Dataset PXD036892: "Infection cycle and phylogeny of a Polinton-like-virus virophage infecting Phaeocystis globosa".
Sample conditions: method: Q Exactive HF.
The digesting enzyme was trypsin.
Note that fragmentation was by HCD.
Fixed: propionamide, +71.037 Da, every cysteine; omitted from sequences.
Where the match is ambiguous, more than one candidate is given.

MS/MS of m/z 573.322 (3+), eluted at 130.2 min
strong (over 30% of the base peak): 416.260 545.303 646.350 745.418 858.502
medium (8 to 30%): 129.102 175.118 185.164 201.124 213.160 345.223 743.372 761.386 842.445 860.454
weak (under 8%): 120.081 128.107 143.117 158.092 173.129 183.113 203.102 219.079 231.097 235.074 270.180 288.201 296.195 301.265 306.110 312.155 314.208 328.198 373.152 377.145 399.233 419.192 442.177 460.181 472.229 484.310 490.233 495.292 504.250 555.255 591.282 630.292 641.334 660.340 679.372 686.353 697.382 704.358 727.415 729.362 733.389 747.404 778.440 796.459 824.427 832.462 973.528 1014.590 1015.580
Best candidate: none found